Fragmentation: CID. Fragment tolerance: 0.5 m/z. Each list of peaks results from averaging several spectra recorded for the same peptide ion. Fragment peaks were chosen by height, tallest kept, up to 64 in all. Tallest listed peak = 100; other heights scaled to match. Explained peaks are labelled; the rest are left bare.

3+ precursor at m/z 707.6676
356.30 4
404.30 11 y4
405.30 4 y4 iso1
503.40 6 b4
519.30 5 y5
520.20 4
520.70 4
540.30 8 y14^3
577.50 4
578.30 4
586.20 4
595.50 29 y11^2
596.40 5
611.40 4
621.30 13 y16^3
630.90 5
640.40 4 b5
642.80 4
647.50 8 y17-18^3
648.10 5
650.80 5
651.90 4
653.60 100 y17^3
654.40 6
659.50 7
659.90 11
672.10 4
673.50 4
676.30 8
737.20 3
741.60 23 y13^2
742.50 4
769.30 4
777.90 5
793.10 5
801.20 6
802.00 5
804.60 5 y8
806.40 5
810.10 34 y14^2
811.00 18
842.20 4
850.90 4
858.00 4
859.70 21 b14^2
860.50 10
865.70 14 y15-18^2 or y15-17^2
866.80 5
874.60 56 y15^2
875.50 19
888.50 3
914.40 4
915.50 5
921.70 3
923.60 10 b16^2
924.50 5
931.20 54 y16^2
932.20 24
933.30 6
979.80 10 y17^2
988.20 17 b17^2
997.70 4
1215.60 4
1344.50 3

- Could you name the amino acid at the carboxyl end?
  Lysine, written K.

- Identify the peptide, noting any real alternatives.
  YPIEHYENRDVSVDGAEK
Confidence: 0.99

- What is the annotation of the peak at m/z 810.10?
  m/z 810.10, ion y14^2, the last 14 residues (HYENRDVSVDGAEK), charge 2+.